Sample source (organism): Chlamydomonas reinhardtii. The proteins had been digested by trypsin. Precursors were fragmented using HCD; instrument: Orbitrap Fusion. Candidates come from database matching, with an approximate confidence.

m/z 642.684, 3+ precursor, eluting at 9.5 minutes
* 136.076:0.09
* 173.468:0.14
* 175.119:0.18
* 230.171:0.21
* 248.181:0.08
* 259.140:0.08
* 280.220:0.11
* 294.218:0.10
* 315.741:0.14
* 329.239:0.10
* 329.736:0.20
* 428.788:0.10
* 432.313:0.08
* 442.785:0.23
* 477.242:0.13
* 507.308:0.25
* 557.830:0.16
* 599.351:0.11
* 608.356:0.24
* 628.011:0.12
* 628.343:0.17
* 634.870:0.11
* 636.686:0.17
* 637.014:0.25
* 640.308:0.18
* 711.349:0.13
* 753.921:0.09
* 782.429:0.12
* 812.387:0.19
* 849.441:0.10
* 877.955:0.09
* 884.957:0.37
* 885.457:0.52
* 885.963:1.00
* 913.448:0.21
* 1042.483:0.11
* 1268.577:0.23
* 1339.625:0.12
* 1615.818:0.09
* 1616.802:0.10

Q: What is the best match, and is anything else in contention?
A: [+229.1629]-K[+229.1629]APEETTAYGGSTR (prob. 0.99)

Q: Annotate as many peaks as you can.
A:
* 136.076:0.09 [imm. Y]
* 173.468:0.14 [?]
* 175.119:0.18 [y1]
* 230.171:0.21 [cleaved tag]
* 248.181:0.08 [?]
* 259.140:0.08 [y2-NH3]
* 280.220:0.11 [?]
* 294.218:0.10 [b1++]
* 315.741:0.14 [?]
* 329.239:0.10 [?]
* 329.736:0.20 [b2++]
* 428.788:0.10 [?]
* 432.313:0.08 [?]
* 442.785:0.23 [b4++]
* 477.242:0.13 [y5]
* 507.308:0.25 [b5++]
* 557.830:0.16 [b6++]
* 599.351:0.11 [b7-H2O++]
* 608.356:0.24 [b7++]
* 628.011:0.12 [?]
* 628.343:0.17 [?]
* 634.870:0.11 [b8-H2O++]
* 636.686:0.17 [prec-H2O+++]
* 637.014:0.25 [prec-NH3+++]
* 640.308:0.18 [y6]
* 711.349:0.13 [y7]
* 753.921:0.09 [b10++]
* 782.429:0.12 [b11++]
* 812.387:0.19 [y8]
* 849.441:0.10 [?]
* 877.955:0.09 [?]
* 884.957:0.37 [?]
* 885.457:0.52 [?]
* 885.963:1.00 [?]
* 913.448:0.21 [y9]
* 1042.483:0.11 [y10]
* 1268.577:0.23 [y12]
* 1339.625:0.12 [y13]
* 1615.818:0.09 [?]
* 1616.802:0.10 [?]

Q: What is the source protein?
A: 5'-nucleotidase (CHLRE_03g180450v5, A0A2K3DXP6), residues 66 to 79.